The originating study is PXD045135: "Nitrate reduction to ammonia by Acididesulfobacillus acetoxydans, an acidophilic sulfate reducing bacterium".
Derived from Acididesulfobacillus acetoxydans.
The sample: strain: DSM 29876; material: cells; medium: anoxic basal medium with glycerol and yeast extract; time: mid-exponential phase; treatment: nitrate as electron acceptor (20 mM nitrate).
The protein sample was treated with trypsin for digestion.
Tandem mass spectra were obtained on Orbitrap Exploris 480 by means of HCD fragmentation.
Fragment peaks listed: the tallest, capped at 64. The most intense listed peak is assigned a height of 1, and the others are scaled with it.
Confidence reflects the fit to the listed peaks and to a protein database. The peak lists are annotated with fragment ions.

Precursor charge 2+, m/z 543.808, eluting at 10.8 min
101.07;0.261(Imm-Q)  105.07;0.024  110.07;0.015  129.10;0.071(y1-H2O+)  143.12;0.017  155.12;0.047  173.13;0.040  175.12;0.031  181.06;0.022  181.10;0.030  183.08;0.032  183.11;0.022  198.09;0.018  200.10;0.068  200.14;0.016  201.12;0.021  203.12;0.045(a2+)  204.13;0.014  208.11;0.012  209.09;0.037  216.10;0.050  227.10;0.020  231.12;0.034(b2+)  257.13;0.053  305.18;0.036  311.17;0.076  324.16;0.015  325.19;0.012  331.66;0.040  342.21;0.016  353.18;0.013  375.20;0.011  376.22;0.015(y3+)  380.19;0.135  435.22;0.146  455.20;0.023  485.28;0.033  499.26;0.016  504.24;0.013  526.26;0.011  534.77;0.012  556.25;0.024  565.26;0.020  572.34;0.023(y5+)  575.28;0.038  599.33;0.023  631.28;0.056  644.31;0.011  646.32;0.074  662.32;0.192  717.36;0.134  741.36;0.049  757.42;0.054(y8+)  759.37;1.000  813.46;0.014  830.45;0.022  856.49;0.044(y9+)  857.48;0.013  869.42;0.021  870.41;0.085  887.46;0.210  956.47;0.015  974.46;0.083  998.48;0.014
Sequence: VMVGGAPVTQK
Confidence: 0.90
Mods: none | Molecular formula: C47H83N13O14S | Backbone bonds with an ion: 4 of 10 | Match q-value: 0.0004 | Source protein: Cobalamin (Vitamin B12)-binding domain protein (DEACI_2060, A0A8S0WNL6) | Species: Acididesulfobacillus acetoxydans
Probably co-isolated: AQGLAAAEAER, 2+, precursor 543.78. Ions: y1+ 175.12, b2+ 200.10, b3+ 257.13, y3+ 375.20, y4+ 504.24, y5+ 575.28, y6+ 646.32, y7+ 717.36, y9+ 887.46